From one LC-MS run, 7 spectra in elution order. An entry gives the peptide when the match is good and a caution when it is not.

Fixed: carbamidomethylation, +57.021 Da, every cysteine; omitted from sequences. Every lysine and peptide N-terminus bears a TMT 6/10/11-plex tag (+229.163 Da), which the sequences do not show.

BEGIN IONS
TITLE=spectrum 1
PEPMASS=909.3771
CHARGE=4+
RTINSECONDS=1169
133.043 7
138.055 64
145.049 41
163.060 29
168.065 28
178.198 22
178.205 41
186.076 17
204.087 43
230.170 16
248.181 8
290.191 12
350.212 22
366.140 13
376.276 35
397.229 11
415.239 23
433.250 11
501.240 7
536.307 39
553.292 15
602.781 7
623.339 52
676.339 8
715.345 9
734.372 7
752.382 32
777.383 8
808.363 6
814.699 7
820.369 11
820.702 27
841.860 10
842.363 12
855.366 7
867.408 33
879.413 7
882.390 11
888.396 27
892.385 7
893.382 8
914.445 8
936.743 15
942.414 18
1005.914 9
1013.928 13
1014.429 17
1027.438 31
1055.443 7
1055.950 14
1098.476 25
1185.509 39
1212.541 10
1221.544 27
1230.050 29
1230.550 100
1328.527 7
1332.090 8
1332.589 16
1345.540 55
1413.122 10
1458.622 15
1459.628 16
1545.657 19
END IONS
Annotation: no ion series assigned
Proposed peptide: no confident match

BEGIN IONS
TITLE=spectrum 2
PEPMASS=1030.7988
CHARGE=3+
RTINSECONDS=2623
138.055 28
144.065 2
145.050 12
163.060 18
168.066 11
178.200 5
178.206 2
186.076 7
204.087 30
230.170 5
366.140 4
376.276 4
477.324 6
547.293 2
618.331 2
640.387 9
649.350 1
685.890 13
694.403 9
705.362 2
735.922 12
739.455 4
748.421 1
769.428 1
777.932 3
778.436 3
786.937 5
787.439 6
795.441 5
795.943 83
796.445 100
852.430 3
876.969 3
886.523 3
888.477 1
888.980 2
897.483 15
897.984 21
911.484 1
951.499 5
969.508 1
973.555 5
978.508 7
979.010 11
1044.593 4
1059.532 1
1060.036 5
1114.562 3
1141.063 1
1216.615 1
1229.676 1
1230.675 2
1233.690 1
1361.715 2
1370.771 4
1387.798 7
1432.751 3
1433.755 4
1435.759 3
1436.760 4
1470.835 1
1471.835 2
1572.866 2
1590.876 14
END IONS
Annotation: 138.06 is HexNAc fragment; 144.07 is HexNAc fragment; 168.07 is HexNAc-2H2O; 186.08 is HexNAc-H2O; 204.09 is HexNAc; 230.17 is tag ion; 366.14 is HexHexNAc; 376.28 is y1; 477.32 is y2; 640.39 is y3; 649.35 is b4; 694.40 is Y0 2+; 739.46 is y4; 748.42 is b5; 795.94 is Y1 2+; 796.45 is Y1 2+ 13C; 886.52 is y5; 897.48 is Y2 2+; 897.98 is Y2 2+ 13C; 911.48 is b6; 973.56 is y6; 978.51 is Y3 2+; 979.01 is Y3 2+ 13C; 1044.59 is y7; 1059.53 is Y4 2+; 1387.80 is Y0; 1590.88 is Y1
Proposed peptide: N[Glycan:HexNAc2Hex8]ASFVYTK
Chance of being right: 90%

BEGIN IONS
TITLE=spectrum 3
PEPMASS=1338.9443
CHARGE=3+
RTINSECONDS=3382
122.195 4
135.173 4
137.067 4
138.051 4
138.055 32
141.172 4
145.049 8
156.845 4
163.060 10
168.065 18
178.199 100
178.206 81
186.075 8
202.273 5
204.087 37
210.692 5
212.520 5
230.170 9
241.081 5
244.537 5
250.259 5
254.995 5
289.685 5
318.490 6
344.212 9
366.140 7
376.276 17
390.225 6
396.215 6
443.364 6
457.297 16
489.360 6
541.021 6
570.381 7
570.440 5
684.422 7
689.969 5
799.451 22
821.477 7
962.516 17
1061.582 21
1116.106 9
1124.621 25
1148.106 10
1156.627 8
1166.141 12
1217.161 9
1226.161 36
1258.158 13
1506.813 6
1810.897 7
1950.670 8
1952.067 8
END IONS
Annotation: 138.06 is HexNAc fragment; 168.07 is HexNAc-2H2O; 186.08 is HexNAc-H2O; 204.09 is HexNAc; 230.17 is tag ion; 344.21 is b1; 366.14 is HexHexNAc; 376.28 is y1; 457.30 is b2; 489.36 is y2; 570.38 is b3; 684.42 is b4; 799.45 is b5; 821.48 is y5; 962.52 is b6; 1061.58 is b7; 1156.63 is Y0 2+; 1258.16 is Y1 2+
Proposed peptide: NLINDYVSN[Glycan:HexNAc2Hex8]QTQGM[Oxidation]IK
Chance of being right: 90%

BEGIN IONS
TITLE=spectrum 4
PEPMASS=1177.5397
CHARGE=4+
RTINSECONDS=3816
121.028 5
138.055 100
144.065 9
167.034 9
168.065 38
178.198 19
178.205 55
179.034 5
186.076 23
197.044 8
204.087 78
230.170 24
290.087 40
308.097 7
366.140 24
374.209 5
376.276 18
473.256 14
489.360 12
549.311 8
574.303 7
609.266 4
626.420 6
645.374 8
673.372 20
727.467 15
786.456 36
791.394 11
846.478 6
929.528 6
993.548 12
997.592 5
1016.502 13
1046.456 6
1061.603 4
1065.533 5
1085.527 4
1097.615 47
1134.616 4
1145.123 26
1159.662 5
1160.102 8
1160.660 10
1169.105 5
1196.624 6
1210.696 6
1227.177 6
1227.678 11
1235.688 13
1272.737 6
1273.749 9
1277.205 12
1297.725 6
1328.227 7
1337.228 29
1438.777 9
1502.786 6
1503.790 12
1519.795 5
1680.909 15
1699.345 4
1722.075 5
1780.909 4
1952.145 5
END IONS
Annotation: 138.06 is HexNAc fragment; 144.07 is HexNAc fragment; 168.07 is HexNAc-2H2O; 186.08 is HexNAc-H2O; 204.09 is HexNAc; 230.17 is tag ion; 290.09 is NeuGc-H2O; 308.10 is NeuGc; 366.14 is HexHexNAc; 376.28 is y1; 489.36 is y2; 549.31 is y8 2+; 609.27 is int(PASDTH); 626.42 is y3; 727.47 is y4; 929.53 is y6; 1097.62 is y8; 1210.70 is y9; 1235.69 is Y0 2+; 1297.73 is y10; 1337.23 is Y1 2+; 1438.78 is Y2 2+; 1519.80 is Y3 2+; 1680.91 is y14
Proposed peptide: VN[Glycan:HexNAc4Hex5NeuGc2]LSFPSAQSLPASDTHLK
Chance of being right: 90%

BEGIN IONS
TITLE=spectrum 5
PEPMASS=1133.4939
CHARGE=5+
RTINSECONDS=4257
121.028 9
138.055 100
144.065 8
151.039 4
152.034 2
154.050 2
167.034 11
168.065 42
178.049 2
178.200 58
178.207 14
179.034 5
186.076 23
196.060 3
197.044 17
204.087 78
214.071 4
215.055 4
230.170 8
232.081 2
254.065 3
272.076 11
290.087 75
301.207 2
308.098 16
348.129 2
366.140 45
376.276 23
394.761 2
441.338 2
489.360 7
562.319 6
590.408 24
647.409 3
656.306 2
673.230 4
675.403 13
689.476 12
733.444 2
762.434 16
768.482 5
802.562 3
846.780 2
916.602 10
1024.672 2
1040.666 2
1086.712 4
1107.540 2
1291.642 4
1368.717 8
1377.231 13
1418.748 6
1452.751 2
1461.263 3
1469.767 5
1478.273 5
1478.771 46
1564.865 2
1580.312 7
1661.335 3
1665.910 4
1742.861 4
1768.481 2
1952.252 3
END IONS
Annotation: no ion series assigned
Proposed peptide: unassigned

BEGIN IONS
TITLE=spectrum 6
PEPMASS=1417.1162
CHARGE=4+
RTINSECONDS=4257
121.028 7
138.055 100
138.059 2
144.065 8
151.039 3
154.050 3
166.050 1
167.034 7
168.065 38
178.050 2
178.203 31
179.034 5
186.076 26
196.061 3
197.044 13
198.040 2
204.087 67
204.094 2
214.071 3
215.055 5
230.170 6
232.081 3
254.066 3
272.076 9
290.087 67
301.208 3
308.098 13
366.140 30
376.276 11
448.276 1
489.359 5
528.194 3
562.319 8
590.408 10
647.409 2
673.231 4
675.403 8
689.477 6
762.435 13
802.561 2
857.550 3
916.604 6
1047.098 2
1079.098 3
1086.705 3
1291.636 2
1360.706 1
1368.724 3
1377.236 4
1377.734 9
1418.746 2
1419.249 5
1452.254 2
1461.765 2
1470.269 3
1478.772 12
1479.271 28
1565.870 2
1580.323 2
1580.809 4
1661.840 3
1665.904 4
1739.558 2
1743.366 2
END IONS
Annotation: 138.06 is HexNAc fragment; 144.07 is HexNAc fragment; 168.07 is HexNAc-2H2O; 186.08 is HexNAc-H2O; 204.09 is HexNAc; 230.17 is tag ion; 290.09 is NeuGc-H2O; 301.21 is b1; 308.10 is NeuGc; 366.14 is HexHexNAc; 376.28 is y1; 448.28 is b2; 489.36 is y2; 528.19 is Hex2HexNAc; 562.32 is b3; 590.41 is y3; 647.41 is a4; 675.40 is b4; 689.48 is y4; 762.44 is b5; 802.56 is y5; 916.60 is y6; 1086.71 is y8; 1377.24 is Y0 2+; 1377.73 is Y0 2+ 13C; 1478.77 is Y1 2+; 1479.27 is Y1 2+ 13C; 1580.32 is Y2 2+; 1665.90 is y14
Proposed peptide: AFNISPNDTSSGSCGINLVTLK plus an N-glycan near 2910 Da; its composition is open, taking the precursor as the M+2 isotope peak
Chance of being right: 90%

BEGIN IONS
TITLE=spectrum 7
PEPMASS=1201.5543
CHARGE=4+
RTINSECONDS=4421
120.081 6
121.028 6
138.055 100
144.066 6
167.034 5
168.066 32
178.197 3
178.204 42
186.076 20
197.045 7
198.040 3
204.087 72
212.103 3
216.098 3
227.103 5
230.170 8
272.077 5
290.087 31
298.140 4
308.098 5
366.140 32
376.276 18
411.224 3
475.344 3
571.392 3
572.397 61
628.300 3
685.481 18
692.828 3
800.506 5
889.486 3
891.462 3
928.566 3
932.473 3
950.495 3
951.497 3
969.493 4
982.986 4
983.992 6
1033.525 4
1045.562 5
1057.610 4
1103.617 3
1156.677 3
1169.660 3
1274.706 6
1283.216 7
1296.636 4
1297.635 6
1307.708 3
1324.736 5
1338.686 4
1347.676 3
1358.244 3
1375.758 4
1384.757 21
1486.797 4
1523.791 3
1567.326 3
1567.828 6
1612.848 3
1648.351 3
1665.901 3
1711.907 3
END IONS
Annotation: 120.08 is immonium F; 138.06 is HexNAc fragment; 144.07 is HexNAc fragment; 168.07 is HexNAc-2H2O; 186.08 is HexNAc-H2O; 204.09 is HexNAc; 216.10 is int(TN); 230.17 is tag ion; 290.09 is NeuGc-H2O; 308.10 is NeuGc; 366.14 is HexHexNAc; 376.28 is y1; 475.34 is y2; 572.40 is y3; 685.48 is y4; 800.51 is y5; 928.57 is y6; 1057.61 is y7; 1156.68 is y8; 1283.22 is Y0 2+; 1384.76 is Y1 2+; 1567.33 is Y3 2+; 1567.83 is Y3 2+ 13C; 1648.35 is Y4 2+; 1665.90 is y13
Proposed peptide: LTN[Glycan:HexNAc4Hex5NeuGc2]QTLGFSFAVEQDIPVK selected as M+1
Chance of being right: 90%

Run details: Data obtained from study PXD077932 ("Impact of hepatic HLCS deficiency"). The sample was taken from Mus musculus. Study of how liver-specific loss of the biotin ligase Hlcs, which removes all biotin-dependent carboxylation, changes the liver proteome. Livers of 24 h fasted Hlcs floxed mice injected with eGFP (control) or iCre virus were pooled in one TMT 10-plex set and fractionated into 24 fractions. Digestion of the proteins employed trypsin. The measurements used Orbitrap Fusion Lumos as the mass spectrometer and HCD for fragmentation.